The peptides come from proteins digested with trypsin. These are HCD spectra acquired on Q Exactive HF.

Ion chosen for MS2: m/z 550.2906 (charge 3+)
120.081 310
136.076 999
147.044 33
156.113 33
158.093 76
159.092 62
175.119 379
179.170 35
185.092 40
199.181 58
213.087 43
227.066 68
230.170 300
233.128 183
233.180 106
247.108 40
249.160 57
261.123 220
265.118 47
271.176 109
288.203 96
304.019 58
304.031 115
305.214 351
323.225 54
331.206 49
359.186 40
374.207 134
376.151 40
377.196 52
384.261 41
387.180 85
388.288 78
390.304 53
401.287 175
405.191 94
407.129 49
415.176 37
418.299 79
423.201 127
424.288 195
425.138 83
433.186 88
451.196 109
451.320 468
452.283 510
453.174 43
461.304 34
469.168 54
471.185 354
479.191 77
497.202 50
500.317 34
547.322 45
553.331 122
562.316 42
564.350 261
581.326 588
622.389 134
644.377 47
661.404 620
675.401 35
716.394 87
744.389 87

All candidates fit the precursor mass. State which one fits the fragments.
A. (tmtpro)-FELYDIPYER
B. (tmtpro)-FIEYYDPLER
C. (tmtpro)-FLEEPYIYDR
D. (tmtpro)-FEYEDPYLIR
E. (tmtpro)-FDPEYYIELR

Answer: D

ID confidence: very high
Ions assigned: imm F = 120.081, imm Y = 136.076, y1-NH3 = 158.093, y1 = 175.119, internal DP-CO = 185.092, internal DP = 213.087, internal PY-CO = 233.128, internal PY = 261.123, y2-NH3 = 271.176, y2 = 288.203, whole tag = 305.214, y5²⁺ = 331.206, internal PYL = 374.207, internal DPY = 376.151, y3-NH3 = 384.261, y3 = 401.287, a1 = 424.288, b1 = 452.283, y4-NH3 = 547.322, a2 = 553.331, y4 = 564.350, b2 = 581.326, y5-NH3 = 644.377, y5 = 661.404, a3 = 716.394, b3 = 744.389